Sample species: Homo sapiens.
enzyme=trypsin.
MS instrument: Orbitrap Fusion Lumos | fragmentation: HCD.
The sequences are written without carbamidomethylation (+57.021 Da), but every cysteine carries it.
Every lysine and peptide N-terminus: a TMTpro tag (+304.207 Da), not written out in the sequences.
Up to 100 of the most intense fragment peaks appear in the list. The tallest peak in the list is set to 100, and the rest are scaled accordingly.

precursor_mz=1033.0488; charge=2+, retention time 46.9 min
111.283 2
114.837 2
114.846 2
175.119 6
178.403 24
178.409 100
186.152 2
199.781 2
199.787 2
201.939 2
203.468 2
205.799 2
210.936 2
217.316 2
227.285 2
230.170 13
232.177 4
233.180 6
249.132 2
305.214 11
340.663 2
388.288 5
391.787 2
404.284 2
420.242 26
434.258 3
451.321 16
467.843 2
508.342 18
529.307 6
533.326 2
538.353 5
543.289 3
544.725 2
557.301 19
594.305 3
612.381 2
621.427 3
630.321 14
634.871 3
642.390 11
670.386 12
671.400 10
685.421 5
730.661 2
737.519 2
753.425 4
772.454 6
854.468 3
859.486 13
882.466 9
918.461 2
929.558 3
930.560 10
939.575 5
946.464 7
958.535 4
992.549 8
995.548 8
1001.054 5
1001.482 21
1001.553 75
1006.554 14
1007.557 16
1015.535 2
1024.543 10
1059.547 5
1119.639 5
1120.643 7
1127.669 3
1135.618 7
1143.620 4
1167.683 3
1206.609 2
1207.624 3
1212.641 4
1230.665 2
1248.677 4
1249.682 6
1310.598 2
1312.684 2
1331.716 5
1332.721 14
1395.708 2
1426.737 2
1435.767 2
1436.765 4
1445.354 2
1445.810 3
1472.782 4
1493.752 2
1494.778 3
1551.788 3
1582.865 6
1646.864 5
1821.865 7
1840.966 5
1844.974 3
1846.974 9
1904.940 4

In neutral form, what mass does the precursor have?
First m/z − 1.00728, then × 2: 2064.083 Da.

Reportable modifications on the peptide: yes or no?
Yes, oxidation on M4.

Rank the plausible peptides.
1. DHIM[+15.9949]EIFSTYGK (confidence 0.99)

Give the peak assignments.
451.32 is y1 | 508.34 is y2 | 671.40 is y3 | 772.45 is y4 | 859.49 is y5 | 1006.55 is y6 | 1119.64 is y7 | 1248.68 is y8 | 1395.71 is y9 | 420.24 is b1 | 557.30 is b2 | 670.39 is b3 | 946.46 is b5 | 1059.55 is b6 | 1206.61 is b7 | 1230.67 is y8-H2O | 1331.72 is y9-CH4SO | 753.43 is b4-CH4SO | 882.47 is b5-CH4SO | 995.55 is b6-CH4SO | 1493.75 is b10-CH4SO | 529.31 is a2 | 642.39 is a3 | 1001.05 is parent-CH4SO(2+) | 1024.54 is parent-NH3(2+) | 305.21 is intact tag | 1007.56 is y6 iso1

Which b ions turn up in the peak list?
b1, b2, b3, b5, b6 and b7.

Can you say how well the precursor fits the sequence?
-0.8 ppm, based on a calculated m/z of 1033.0496.

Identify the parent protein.
RNA-binding protein with serine-rich domain 1 (RNPS1, Q15287), residues 175 to 186.

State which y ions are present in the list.
y1, y2, y3, y4, y5, y6, y7, y8 and y9.